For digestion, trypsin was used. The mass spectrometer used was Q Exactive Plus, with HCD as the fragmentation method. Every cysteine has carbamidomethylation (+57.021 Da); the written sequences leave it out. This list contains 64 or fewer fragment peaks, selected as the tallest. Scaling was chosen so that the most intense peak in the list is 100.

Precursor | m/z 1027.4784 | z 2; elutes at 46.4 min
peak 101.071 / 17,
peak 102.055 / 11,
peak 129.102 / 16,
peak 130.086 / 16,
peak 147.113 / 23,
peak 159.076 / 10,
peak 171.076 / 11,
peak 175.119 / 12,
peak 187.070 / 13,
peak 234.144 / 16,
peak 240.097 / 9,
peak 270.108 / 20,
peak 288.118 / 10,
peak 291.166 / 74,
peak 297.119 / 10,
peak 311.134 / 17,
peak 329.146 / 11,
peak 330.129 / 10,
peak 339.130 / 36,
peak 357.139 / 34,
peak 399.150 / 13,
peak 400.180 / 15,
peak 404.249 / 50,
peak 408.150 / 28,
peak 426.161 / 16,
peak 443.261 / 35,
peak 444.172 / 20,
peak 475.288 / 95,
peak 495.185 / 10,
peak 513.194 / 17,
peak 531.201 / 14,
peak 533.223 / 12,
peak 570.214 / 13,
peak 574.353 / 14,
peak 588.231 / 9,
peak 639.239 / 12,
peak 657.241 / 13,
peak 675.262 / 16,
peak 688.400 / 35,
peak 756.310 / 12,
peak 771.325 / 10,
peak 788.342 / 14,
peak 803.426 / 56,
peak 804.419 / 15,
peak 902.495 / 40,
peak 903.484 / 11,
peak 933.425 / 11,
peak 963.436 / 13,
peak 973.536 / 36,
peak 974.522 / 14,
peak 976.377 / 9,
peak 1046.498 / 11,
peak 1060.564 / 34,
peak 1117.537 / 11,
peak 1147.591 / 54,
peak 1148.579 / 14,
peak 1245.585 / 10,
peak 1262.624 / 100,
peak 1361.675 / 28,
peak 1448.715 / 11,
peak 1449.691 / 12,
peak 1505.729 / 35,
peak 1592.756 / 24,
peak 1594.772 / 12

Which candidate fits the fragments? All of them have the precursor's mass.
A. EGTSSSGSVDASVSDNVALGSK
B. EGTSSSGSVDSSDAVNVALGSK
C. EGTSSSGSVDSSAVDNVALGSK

Which one? C, EGTSSSGSVDSSAVDNVALGSK. The b and y ion matches total 16 for A, 17 for B and 19 for C.

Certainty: very strong, 99%
Assigned peaks: 1262.624 (y13); 475.288 (y5); 291.166 (y3); 803.426 (y8); 1147.591 (y12); 404.249 (y4); 902.495 (y9); 973.536 (y10); 1505.729 (y16); 688.400 (y7); 1060.564 (y11); 357.139 (b4-H2O); 1361.675 (y14); 1592.756 (y17); 147.113 (y1); 444.172 (b5-H2O); 270.108 (b3-H2O); 675.262 (b8-H2O); 130.086 (y1-NH3); 234.144 (y2); 129.102 (y1-H2O); 400.180 (internal-AVDN); 531.201 (b6-H2O); 574.353 (y6); 187.070 (b2); 1448.715 (y15); 102.055 (a1); 329.146 (internal-VDN); 288.118 (b3); 159.076 (a2); 1245.585 (y13-NH3); 588.231 (b7-H2O); 976.377 (b11-H2O)